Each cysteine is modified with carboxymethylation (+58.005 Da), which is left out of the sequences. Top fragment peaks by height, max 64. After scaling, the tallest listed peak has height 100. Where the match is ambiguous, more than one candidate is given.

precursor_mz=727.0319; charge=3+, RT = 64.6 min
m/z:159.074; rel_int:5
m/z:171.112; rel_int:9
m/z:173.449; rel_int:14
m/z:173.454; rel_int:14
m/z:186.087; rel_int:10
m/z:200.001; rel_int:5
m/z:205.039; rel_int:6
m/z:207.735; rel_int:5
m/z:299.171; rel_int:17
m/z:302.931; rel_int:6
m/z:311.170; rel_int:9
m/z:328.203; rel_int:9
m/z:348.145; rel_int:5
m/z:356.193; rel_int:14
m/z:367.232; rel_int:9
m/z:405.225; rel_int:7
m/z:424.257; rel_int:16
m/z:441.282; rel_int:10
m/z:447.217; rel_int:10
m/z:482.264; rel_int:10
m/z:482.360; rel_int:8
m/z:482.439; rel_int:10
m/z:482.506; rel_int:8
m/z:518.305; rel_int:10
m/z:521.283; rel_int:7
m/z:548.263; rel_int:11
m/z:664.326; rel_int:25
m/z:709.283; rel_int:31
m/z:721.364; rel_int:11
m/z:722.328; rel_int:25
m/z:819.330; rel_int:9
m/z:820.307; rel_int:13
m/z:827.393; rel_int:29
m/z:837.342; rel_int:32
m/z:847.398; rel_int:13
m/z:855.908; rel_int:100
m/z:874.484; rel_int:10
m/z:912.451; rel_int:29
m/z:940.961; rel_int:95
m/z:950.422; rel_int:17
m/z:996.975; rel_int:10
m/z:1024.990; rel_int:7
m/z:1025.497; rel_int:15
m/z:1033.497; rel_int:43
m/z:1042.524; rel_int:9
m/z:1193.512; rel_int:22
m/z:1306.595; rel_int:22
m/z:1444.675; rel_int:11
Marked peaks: b2 = 171.112, int. GQ = 186.087, b3 = 299.171, b4 = 356.193, int. GPIH = 405.225, y4 = 447.217, y5 = 548.263, y6 = 709.283, parent-17(3+) = 721.364, y12(2+) = 722.328, y7-18 = 819.330, y7-17 = 820.307, y14(2+) = 827.393, y7 = 837.342, y15-17(2+) = 847.398, y15(2+) = 855.908, y16(2+) = 912.451, y17(2+) = 940.961, y8 = 950.422, y19-17(2+) = 1024.990, y19-17(2+) isotope = 1025.497, y19(2+) = 1033.497, y10 = 1193.512, y11 = 1306.595
Putative peptide: LGQGIGPIHLNEIQCTGNEK (0.99)
Error: -0.0 ppm | Matched intensity: 72% | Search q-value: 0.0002 | Species: Homo sapiens | Residues the ladder does not order: P7-I8, N11-E12, G17-K20

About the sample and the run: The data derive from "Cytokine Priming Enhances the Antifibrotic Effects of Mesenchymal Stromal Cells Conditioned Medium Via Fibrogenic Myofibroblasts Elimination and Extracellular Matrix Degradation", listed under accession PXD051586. Origin (species): Homo sapiens. Recorded for this sample: strain: adipose-derived mesenchymal stromal cells; material: conditioned medium; treatment: none (resting); extract: proteins retained on 3 kDa filter. The protein sample was treated with trypsin for digestion. Instrument = Orbitrap Fusion.